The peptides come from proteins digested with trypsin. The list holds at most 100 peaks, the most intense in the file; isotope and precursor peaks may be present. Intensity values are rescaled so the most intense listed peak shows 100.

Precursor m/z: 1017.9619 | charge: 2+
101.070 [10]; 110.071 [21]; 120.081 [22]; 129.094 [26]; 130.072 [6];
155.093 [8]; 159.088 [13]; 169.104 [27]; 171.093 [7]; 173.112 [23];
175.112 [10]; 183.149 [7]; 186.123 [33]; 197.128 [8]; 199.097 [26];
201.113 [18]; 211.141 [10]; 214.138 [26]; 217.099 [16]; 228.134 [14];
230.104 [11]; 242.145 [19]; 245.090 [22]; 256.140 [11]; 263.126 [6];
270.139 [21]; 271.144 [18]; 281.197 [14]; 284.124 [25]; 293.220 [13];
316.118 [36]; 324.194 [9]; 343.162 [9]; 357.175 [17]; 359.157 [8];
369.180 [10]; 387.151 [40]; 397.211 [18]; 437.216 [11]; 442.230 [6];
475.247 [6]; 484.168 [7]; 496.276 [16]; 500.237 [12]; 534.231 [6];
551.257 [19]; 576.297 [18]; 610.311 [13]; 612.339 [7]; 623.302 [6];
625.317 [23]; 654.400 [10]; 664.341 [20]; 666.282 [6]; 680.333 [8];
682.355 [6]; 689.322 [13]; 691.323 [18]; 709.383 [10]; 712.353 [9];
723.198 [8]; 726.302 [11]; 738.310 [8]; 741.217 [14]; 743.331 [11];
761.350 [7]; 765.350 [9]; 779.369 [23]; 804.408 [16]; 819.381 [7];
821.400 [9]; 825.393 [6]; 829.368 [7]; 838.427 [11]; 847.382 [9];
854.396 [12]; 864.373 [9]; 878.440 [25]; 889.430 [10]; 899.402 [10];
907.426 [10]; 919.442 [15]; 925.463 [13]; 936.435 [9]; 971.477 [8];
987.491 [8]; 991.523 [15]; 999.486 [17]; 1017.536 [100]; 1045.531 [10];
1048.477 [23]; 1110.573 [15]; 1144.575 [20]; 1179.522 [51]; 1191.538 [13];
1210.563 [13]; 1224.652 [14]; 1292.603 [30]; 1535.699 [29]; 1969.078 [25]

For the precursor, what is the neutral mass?
Taking the proton mass 1.00728 off the m/z and then multiplying by 2 gives 2033.909 Da.

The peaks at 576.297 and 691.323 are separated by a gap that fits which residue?
The difference is 115.026, which corresponds to aspartate (D), residue mass 115.027.

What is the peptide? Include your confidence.
#1 N(deam)EAAINEIMEDLDTNVDK: high

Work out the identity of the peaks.
475.25,y4
576.30,y5
691.32,y6
804.41,y7
919.44,y8
1048.48,y9
1179.52,y10
1292.60,y11
1535.70,y13
316.12,b3
387.15,b4
500.24,b5
743.33,b7
726.30,b7-17
359.16,a4
357.18,int INE

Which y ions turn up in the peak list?
y4, y5, y6, y7, y8, y9, y10, y11 and y13.

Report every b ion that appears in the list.
b3, b4, b5 and b7.